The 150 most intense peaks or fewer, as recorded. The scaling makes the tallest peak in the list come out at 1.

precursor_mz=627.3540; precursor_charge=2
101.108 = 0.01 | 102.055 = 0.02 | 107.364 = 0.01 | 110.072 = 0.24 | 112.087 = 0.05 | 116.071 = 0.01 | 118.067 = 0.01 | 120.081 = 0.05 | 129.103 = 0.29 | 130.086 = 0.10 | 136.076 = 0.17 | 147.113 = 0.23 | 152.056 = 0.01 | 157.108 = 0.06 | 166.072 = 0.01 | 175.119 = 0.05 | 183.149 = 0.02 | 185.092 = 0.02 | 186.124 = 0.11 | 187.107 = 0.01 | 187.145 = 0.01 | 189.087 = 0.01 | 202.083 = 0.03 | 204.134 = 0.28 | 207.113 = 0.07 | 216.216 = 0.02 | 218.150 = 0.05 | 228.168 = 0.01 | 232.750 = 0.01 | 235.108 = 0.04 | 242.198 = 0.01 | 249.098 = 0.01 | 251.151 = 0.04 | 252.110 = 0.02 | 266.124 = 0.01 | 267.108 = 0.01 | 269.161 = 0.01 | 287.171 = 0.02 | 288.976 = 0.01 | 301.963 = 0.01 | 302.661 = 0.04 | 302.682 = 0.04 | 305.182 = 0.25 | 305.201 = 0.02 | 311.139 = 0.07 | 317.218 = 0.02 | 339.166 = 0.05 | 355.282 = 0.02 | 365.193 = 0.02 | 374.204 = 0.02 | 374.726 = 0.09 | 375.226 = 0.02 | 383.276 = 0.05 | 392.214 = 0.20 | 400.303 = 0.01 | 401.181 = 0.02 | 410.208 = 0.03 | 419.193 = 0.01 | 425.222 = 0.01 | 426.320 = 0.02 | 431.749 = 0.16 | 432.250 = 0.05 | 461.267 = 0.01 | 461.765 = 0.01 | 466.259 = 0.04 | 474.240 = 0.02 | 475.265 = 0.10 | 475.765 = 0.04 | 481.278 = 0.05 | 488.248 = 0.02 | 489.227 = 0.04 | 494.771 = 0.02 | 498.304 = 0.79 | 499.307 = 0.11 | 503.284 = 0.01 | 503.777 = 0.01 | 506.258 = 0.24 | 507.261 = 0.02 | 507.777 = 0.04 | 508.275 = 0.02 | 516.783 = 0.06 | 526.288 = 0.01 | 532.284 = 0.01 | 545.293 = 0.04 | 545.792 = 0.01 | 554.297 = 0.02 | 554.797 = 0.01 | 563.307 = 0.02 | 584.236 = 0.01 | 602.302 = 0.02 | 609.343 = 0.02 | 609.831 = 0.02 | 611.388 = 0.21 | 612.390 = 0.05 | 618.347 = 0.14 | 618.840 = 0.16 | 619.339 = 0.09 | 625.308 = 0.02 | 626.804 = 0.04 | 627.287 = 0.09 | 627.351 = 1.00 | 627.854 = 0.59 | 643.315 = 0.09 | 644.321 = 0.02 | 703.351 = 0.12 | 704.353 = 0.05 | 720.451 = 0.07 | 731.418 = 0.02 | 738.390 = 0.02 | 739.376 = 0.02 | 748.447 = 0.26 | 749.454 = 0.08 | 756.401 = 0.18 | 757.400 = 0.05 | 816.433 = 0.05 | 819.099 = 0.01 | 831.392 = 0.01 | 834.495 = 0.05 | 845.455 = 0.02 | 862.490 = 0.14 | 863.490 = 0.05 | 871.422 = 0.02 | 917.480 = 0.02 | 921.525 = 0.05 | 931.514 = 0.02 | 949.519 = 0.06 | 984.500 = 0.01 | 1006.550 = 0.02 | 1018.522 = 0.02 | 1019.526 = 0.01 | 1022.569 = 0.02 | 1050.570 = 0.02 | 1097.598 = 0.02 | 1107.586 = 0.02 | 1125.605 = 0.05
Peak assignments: 147.113: y1 +K, 204.134: y2 +G, 305.182: y3 +T, 392.214: y4 +S, 506.258: y5 +N, 643.315: y6 +H, 756.401: y7 +I, 871.422: y8 +D, 1097.598: y10 +LI, 383.276: b3 +RLI, 498.304: b4 +D, 611.388: b5 +I, 748.447: b6 +H, 374.726: b6²⁺, 862.490: b7 +N, 431.749: b7²⁺, 949.519: b8 +S, 475.265: b8²⁺, 1050.570: b9 +T, 1107.586: b10 +G, 554.297: b10²⁺, 129.103: y1-H2O, 130.086: y1-NH3, 186.124: y2-H2O, 187.107: y2-NH3, 287.171: y3-H2O, 374.204: y4-H2O, 488.248: y5-H2O, 489.227: y5-NH3, 625.308: y6-H2O, 738.390: y7-H2O, 739.376: y7-NH3, 481.278: b4-NH3, 731.418: b6-NH3, 931.514: b8-H2O, 466.259: b8-H2O²⁺, 516.783: b9-H2O²⁺, 545.293: b10-H2O²⁺, 242.198: a2, 355.282: a3, 720.451: a6, 834.495: a7, 921.525: a8, 1022.569: a9, 618.347: prec-H2O²⁺, 618.840: prec-NH3²⁺, 627.351: prec²⁺, 189.087: ST internal, 202.083: NS internal, 251.151: IH internal, 252.110: HN internal, 365.193: IHN internal, 101.108: immonium K, 110.072: immonium H, 112.087: immonium R-NH3, 375.226: b6²⁺ M+1, 432.250: b7²⁺ M+1, 475.765: b8²⁺ M+1, 499.307: b4 M+1, 507.261: y5 M+1, 545.792: b10-H2O²⁺ M+1, 554.797: b10²⁺ M+1, 612.390: b5 M+1, 619.339: prec-NH3²⁺ M+1, 627.854: prec²⁺ M+1, 644.321: y6 M+1, 749.454: b6 M+1, 757.400: y7 M+1, 863.490: b7 M+1
Peptide candidates:
1. RLIDIHNSTGK (99%)
Modifications: none
Chemical formula: C53H92N18O17
Precursor mass error: +3.7 ppm
Share of listed intensity explained: 80%
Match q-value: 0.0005
Residues whose order the peaks leave open: none

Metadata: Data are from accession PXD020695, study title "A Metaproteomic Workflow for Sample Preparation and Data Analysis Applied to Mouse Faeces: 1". Methodological study of metaproteomics on mouse faeces, assessing sample preparation (with or without low speed centrifugation to remove debris) and data analysis strategies such as metagenome-derived versus single-organism databases and one- versus two-step searches. Metaproteome results are compared with metagenome taxonomy and function. Experimental condition: organism: mouse gut metagenome; material: faeces. Proteolysis: trypsin. Spectra from Q Exactive HF, fragmentation method HCD.